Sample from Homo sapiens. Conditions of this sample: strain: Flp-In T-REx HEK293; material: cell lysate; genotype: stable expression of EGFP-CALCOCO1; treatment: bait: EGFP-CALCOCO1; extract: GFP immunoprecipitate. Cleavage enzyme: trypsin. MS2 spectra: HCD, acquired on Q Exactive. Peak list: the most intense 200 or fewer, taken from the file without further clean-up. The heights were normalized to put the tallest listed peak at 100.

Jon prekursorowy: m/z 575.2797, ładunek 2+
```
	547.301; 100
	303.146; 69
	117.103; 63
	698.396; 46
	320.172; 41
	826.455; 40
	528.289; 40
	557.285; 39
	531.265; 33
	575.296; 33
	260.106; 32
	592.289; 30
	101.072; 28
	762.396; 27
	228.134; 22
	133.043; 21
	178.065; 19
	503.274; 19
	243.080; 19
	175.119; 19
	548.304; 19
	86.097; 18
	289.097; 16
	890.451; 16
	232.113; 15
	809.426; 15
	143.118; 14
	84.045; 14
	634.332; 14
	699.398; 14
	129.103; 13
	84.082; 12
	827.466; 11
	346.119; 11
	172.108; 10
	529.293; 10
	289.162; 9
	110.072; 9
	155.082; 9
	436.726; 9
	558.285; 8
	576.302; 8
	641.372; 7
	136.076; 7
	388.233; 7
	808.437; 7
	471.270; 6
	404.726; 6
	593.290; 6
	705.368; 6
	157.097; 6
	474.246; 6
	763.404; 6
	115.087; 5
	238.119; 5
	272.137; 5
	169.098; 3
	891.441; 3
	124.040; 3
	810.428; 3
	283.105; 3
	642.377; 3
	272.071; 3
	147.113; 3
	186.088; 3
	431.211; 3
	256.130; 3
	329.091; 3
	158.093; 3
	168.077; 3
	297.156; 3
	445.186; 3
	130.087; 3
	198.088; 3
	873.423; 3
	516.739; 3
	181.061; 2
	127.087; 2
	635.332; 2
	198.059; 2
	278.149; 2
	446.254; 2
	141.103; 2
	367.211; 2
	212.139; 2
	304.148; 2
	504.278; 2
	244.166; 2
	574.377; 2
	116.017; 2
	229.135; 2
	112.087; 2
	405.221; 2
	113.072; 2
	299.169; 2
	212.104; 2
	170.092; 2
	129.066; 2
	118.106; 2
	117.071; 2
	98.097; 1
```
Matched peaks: 175.12 is y1 +R, 289.16 is y2 +N, 388.23 is y3 +V, 592.29 is y5 +GM[+15.9949], 705.37 is y6 +I, 762.40 is y7 +G, 890.45 is y8 +Q, 260.11 is b2 +VC[+57.0215], 445.19 is b4 +QG, 158.09 is y1-NH3, 272.14 is y2-NH3, 471.27 is y4-CH4SO, 528.29 is y5-CH4SO, 641.37 is y6-CH4SO, 698.40 is y7-CH4SO, 826.46 is y8-CH4SO, 873.42 is y8-NH3, 232.11 is a2, 84.05 is Q-NH3 immonium, 86.10 is L/I immonium, 101.07 is Q immonium, 112.09 is R-NH3 immonium, 133.04 is C(cam) immonium, 529.29 is y5-CH4SO iso1, 593.29 is y5 iso1, 642.38 is y6-CH4SO iso1, 699.40 is y7-CH4SO iso1, 763.40 is y7 iso1, 827.47 is y8-CH4SO iso1
Best match: VC[+57.0215]QGIGM[+15.9949]VNR, near certain, 99%
Modified residues: carbamidomethylation on C2 and oxidation on M7
Elemental formula: C45H80N16O15S2
Precursor mass error: +1.6 ppm
Explained intensity: 37%
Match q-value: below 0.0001
Organism: Homo sapiens